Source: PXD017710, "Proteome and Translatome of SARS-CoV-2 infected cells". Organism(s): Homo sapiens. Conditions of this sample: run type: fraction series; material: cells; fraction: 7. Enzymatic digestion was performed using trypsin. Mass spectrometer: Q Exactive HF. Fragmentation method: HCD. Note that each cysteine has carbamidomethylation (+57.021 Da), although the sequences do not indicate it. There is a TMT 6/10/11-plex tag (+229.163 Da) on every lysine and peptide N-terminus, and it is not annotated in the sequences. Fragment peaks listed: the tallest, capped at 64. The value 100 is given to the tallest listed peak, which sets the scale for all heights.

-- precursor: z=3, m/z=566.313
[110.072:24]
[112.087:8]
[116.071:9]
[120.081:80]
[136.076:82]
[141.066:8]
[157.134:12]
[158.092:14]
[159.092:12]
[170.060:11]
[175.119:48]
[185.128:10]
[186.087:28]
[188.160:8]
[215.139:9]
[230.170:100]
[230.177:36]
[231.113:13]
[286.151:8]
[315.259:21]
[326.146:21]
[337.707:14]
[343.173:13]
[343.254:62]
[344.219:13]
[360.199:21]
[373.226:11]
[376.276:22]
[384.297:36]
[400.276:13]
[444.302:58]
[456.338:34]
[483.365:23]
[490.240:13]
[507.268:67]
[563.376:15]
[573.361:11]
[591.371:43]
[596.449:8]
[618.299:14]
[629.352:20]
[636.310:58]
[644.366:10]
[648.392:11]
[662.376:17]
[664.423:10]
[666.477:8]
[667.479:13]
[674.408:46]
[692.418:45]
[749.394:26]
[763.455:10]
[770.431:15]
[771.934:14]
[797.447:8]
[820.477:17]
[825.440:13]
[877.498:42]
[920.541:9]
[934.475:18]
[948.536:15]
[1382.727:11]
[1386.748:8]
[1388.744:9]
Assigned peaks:
175.119 y1 +R
360.199 y3 +GQ
507.268 y4 +F
636.310 y5 +E
749.394 y6 +I
934.475 y9 +GGA
343.254 b1 +L
444.302 b2 +T
591.371 b3 +F
692.418 b4 +T
763.455 b5 +A
820.477 b6 +G
877.498 b7 +G
948.536 b8 +A
158.092 y1-NH3
286.151 y2-NH3
343.173 y3-NH3
490.240 y4-NH3
618.299 y5-H2O
573.361 b3-H2O
674.408 b4-H2O
315.259 a1
563.376 a3
664.423 a4
920.541 a8
157.134 int. AI-CO
185.128 int. AI
186.087 int. GQ
112.087 imm R-NH3
120.081 imm F
230.170 whole tag
Potential peptides: {"LTFTAGGAIEFGQR": "99%"}
Modified residues: only the fixed ones
Calculated monoisotopic mass: 1695.9147 Da
Backbone bonds with an ion: 12 of 13
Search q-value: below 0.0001
Protein: WW domain-binding protein 2 (WBP2, Q969T9)
Species: Homo sapiens
Observed mass: 1695.917 Da